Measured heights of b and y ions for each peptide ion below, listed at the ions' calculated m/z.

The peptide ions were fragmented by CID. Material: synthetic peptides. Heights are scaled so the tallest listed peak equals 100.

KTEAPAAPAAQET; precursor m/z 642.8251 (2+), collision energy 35
230.150 1 b2
249.108 3 y2
359.193 6 b3
377.167 4 y3
430.230 25 b4
448.204 3 y4
454.745 2 b10^2+
519.241 9 y5
527.282 3 b5
583.296 100 b12^2+
598.320 28 b6
616.294 91 y6
669.357 98 b7
687.331 16 y7
758.368 3 y8
766.409 2 b8
837.446 13 b9
855.421 34 y9
908.484 19 b10
926.458 8 y10
1036.542 24 b11
1156.548 1 y12

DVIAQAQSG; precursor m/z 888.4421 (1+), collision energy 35
328.187 10 b3
362.167 2 y4
399.224 14 b4
490.226 10 y5
527.282 22 b5
561.263 19 y6
598.320 61 b6
674.347 14 y7
726.378 49 b7
773.415 2 y8
813.410 100 b8

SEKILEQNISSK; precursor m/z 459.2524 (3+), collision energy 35
147.113 1 y1
217.082 21 b2
234.145 4 y2
274.656 3 y5^2+
286.176 4 b5^2+
321.177 51 y3
338.685 14 y6^2+
345.177 4 b3
350.697 23 b6^2+
403.206 12 y7^2+
414.727 25 b7^2+
434.261 26 y4
471.748 14 b8^2+
516.290 8 y9^2+
528.290 18 b9^2+
548.304 45 y5
571.345 44 b5
580.338 100 y10^2+
615.322 3 b11^2+
644.859 9 y11^2+
676.362 19 y6
700.388 14 b6
805.405 5 y7
828.446 4 b7
942.489 8 b8

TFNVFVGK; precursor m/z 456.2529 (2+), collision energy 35
147.113 2 y1
204.134 6 y2
249.123 29 b2
303.203 4 y3
363.166 5 b3
405.729 3 y7^2+
450.271 16 y4
462.235 2 b4
549.340 12 y5
609.303 2 b5
663.382 100 y6
708.372 4 b6
765.393 2 b7
810.451 2 y7

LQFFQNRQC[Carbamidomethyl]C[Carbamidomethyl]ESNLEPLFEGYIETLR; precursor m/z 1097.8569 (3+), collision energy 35
389.218 3 b3
518.293 4 y4
631.377 4 y5
664.345 1 b5
669.359 14 y11^2+
733.880 2 y12^2+
756.330 3 b11^2+
778.388 1 b6
794.441 3 y6
799.846 2 b12^2+
847.443 2 y14^2+
851.462 19 y7
856.867 13 b13^2+
890.959 2 y15^2+
913.409 39 b14^2+
934.489 3 b7
955.481 4 y16^2+
977.930 71 b15^2+
980.505 20 y8
1026.457 3 b16^2+
1035.496 1 y17^2+
1062.548 4 b8
1082.999 7 b17^2+
1127.573 19 y9
1156.533 8 b18^2+
1221.054 10 b19^2+
1222.579 6 b9
1240.657 4 y10
1249.565 2 b20^2+
1257.591 2 y20^2+
1314.613 2 y21^2+
1331.097 5 b21^2+
1337.710 100 y11
1378.642 3 y22^2+
1382.609 2 b10
1387.639 5 b22^2+
1452.160 3 b23^2+
1466.753 20 y12
1502.684 1 b24^2+
1511.652 3 b11
1525.710 10 y24^2+
1559.226 2 b25^2+
1579.837 4 y13
1598.684 2 b12
1693.880 2 y14
1712.727 1 b13
1780.912 1 y15
1825.811 3 b14
1954.853 11 b15

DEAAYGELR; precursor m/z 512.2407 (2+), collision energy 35
175.119 3 y1
245.077 44 b2
288.203 9 y2
316.114 46 b3
387.151 61 b4
390.206 5 y7^2+
417.246 7 y3
474.267 78 y4
550.214 42 b5
607.236 3 b6
637.330 100 y5
708.367 46 y6
736.278 6 b7
779.405 65 y7
849.362 6 b8

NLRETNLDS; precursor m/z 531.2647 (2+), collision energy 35
221.077 8 y2
228.134 4 b2
334.161 3 y3
364.688 2 b6^2+
384.235 4 b3
421.230 7 b7^2+
448.204 4 y4
474.243 9 y8^2+
478.743 100 b8^2+
513.278 24 b4
549.251 7 y5
614.326 5 b5
678.294 2 y6
728.369 8 b6
834.395 6 y7
841.453 27 b7

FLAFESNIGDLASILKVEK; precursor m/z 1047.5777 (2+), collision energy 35
332.197 3 b3
375.224 11 y3
479.265 2 b4
503.319 13 y4
558.337 2 y10^2+
608.308 5 b5
616.403 15 y5
643.390 3 y12^2+
695.340 3 b6
700.411 2 y13^2+
729.487 10 y6
743.927 9 y14^2+
808.449 3 y15^2+
809.383 12 b7
816.519 29 y7
860.469 4 b16^2+
881.983 31 y16^2+
887.556 24 y8
917.501 50 y17^2+
922.467 22 b8
974.044 7 y18^2+
974.525 11 b18^2+
979.488 3 b9
1000.640 53 y9
1094.515 15 b10
1115.667 16 y10
1172.688 100 y11
1207.599 5 b11
1278.636 7 b12
1285.773 22 y12
1365.668 3 b13
1399.816 18 y13
1478.753 3 b14
1486.848 37 y14
1591.837 5 b15
1615.890 15 y15
1719.932 3 b16
1762.958 4 y16
1819.000 11 b17
1833.996 3 y17
1948.043 4 b18

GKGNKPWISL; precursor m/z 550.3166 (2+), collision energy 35
186.124 12 b2
219.134 22 y2
291.672 5 b6^2+
332.218 10 y3
357.188 12 b4
384.711 5 b7^2+
429.248 7 y7^2+
441.253 49 b8^2+
457.758 10 y8^2+
484.769 90 b9^2+
485.283 100 b5
518.297 17 y4
521.806 49 y9^2+
582.336 7 b6
615.350 39 y5
743.445 15 y6
768.415 24 b7
857.488 12 y7
881.499 73 b8
914.509 68 y8
968.531 7 b9

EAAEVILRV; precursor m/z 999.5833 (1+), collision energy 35
387.271 2 y3
401.167 6 b4
500.355 38 y4
599.424 70 y5
613.319 16 b6
726.403 7 b7
728.466 4 y6
799.504 7 y7
870.541 81 y8
882.504 100 b8

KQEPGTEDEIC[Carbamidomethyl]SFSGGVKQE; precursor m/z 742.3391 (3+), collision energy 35
276.119 10 y2
352.682 1 y7^2+
386.203 4 b3
404.214 27 y3
426.217 2 y8^2+
443.201 1 b8^2+
469.733 3 y9^2+
483.256 1 b4
503.282 2 y4
507.722 5 b9^2+
540.278 2 b5
549.748 4 y10^2+
560.304 8 y5
564.264 9 b10^2+
606.290 3 y11^2+
617.325 19 y6
641.325 5 b6
644.280 14 b11^2+
670.811 3 y12^2+
687.796 13 b12^2+
704.357 22 y7
728.325 5 y13^2+
761.330 16 b13^2+
770.368 5 b7
804.846 27 b14^2+
833.357 9 b15^2+
843.370 2 y15^2+
851.426 5 y8
861.867 5 b16^2+
885.395 4 b8
911.402 97 b17^2+
920.407 6 y17^2+
938.458 7 y9
975.449 100 b18^2+
984.928 3 y18^2+
1014.437 6 b9
1039.478 55 b19^2+
1048.958 7 y19^2+
1098.488 6 y10
1127.521 4 b10
1374.584 2 b12

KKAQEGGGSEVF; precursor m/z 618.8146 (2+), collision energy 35
257.197 1 b2
265.155 3 y2
328.234 2 b3
350.193 1 b7^2+
394.197 2 y3
422.220 2 b9^2+
456.293 4 b4
481.229 3 y4
486.741 22 b10^2+
536.275 100 b11^2+
585.336 8 b5
595.272 9 y6
642.357 2 b6
652.294 1 y7
699.378 2 b7
756.400 2 b8
781.336 2 y8
843.432 2 b9
972.474 13 b10
980.432 3 y10
1071.543 4 b11
1108.527 2 y11

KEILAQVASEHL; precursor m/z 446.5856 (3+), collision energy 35
132.102 8 y1
186.118 2 b3^2+
199.605 2 y3^2+
243.121 6 y4^2+
258.145 2 b2
269.161 2 y2
278.640 17 y5^2+
328.174 18 y6^2+
342.208 29 b6^2+
371.229 6 b3
392.203 89 y7^2+
398.203 25 y3
427.261 38 b8^2+
427.722 100 y8^2+
470.777 8 b9^2+
484.313 14 b4
485.235 40 y4
535.298 6 b10^2+
555.350 13 b5
556.273 53 y5
603.828 37 b11^2+
605.327 2 y11^2+
655.341 25 y6
683.409 20 b6
782.477 11 b7
783.400 6 y7